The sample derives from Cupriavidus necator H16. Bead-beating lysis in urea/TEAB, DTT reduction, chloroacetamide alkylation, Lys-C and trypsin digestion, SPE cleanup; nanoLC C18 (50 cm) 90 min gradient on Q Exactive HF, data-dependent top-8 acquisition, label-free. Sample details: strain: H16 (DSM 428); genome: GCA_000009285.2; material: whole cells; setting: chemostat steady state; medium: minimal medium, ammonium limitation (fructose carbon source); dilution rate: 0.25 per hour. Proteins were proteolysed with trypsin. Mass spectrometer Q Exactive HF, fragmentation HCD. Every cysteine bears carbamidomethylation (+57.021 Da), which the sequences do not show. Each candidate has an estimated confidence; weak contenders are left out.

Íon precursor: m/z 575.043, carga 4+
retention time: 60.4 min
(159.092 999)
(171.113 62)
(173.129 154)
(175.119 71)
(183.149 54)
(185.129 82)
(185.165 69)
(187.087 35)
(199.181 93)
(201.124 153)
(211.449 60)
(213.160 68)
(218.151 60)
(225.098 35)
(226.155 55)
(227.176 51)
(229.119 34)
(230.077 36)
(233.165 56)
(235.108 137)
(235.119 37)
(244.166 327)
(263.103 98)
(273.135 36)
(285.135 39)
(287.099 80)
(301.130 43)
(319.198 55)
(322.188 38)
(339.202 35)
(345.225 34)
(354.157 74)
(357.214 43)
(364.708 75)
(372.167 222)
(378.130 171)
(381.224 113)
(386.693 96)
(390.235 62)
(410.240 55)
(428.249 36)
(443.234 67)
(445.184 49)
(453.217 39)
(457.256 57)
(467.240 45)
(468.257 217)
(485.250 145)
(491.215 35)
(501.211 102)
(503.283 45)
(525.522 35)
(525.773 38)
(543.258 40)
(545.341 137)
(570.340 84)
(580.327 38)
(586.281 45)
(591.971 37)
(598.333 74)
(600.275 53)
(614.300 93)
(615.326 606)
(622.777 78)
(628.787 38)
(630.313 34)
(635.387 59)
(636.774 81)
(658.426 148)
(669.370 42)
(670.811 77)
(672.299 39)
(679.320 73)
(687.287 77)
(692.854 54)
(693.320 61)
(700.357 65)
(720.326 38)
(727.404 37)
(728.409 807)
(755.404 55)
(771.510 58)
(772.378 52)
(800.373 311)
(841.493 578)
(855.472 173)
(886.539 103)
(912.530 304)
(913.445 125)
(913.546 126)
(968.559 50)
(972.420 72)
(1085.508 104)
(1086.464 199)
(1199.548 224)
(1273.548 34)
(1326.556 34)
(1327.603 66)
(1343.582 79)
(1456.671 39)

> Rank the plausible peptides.
ISFHEWIGDNWAILFSHPK
Match confidence: 0.99

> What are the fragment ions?
- 159.092: W immonium
- 171.113: int. IG
- 173.129: a2
- 185.129: int. AI
- 199.181: int. IL-28
- 201.124: b2
- 225.098: int. SH
- 226.155: y2-18
- 227.176: int. IL
- 230.077: int. DN
- 235.108: int. SF
- 235.119: int. HP
- 244.166: y2
- 273.135: int. NW-28
- 285.135: int. FH
- 287.099: int. GDN
- 301.130: int. NW
- 354.157: int. SFH-18
- 364.708: y6^2+
- 372.167: int. SFH
- 381.224: y3
- 443.234: y11^3+
- 457.256: a4
- 467.240: b4-18
- 468.257: y4
- 485.250: b4
- 501.211: int. SFHE
- 543.258: b9^2+
- 600.275: b10^2+
- 614.300: b5
- 615.326: y5
- 692.854: y12^2+
- 693.320: b11^2+
- 720.326: b12-17^2+
- 728.409: y6
- 772.378: a6
- 800.373: b6
- 841.493: y7
- 912.530: y8
- 1085.508: b9
- 1199.548: b10
- 1456.671: b12

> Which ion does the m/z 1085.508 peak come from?
That peak, m/z 1085.508, is b9: the first 9 residues (ISFHEWIGD), charge 1+.

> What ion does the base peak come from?
The m/z 159.092 peak is W immonium, meaning the immonium ion of tryptophan.

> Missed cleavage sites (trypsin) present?
No site was missed.